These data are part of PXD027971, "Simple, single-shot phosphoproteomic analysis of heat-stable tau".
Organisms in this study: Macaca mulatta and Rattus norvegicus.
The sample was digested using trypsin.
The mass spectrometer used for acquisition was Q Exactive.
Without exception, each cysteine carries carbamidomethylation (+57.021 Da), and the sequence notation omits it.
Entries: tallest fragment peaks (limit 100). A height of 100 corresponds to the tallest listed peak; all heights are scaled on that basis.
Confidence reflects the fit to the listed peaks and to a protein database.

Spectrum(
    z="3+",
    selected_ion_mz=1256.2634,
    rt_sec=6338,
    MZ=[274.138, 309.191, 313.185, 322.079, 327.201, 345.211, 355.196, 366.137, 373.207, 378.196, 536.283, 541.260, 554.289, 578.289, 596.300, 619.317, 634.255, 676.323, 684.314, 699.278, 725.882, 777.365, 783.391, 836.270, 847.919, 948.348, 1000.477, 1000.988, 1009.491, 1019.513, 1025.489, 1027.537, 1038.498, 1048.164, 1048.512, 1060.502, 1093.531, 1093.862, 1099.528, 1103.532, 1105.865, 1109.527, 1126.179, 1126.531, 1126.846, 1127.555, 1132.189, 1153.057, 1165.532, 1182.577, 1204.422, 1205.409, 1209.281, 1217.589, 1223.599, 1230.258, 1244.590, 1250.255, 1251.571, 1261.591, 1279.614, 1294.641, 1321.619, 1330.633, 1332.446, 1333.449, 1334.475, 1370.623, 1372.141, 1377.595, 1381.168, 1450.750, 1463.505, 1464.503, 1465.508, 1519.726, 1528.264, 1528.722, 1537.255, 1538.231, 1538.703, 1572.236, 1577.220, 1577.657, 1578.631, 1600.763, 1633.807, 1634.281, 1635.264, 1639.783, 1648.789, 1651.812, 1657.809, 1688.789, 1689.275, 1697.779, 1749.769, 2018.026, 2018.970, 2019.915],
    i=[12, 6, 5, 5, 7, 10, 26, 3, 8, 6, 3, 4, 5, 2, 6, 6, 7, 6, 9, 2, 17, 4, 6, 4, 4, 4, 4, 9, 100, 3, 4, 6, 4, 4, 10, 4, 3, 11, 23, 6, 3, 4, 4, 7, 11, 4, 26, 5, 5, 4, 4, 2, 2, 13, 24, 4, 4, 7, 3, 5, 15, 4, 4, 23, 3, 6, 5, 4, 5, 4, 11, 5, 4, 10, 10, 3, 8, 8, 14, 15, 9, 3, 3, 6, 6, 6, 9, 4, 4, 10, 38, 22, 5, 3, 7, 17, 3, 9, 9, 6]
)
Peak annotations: 1009.49: y17^2, 1648.79: y30-H3PO4^2, 355.20: b4-H2O, 1223.60: parent-H3PO4^3, 1330.63: y23^2, 1651.81: b17-H3PO4, 1697.78: y30^2, 725.88: y12^2, 1537.26: y27^2, 1217.59: y21^2, 274.14: b3, 1381.17: y24^2, 345.21: a4, 1639.78: b31-H3PO4^2, 1000.99: y17-NH3^2, 1528.72: y27-NH3^2, 1528.26: y27-H2O^2, 373.21: b4, 1689.28: y30-NH3^2, 634.26: PGS(+79.97)PSK internal, 1250.26: parent-H2O^3, 327.20: KTP internal, 676.32: y6, 1103.53: y19^2, 596.30: b7-H3PO4, 783.39: y13^2, 309.19: KTP-H2O internal, 1372.14: y24-H2O^2, 313.19: PSK internal, 322.08: PGS(+79.97) internal, 1153.06: y20^2, 1450.75: y12, 1321.62: y23-H2O^2, 847.92: y14^2, 777.37: y7, 1000.48: y17-H2O^2, 1244.59: b24-H3PO4^2, 1294.64: y11, 1749.77: b17, 1688.79: b31^2
Proposed sequence: ATTVPGS(+79.97)PSKTPEEVSTPPEEDRLYLQTPTSSER (prob. 80%) or ATTVPGSPSKT(+79.97)PEEVSTPPEEDRLYLQTPTSSER (prob. 15%)
Localization is not certain.
Observed mass: 3765.768 Da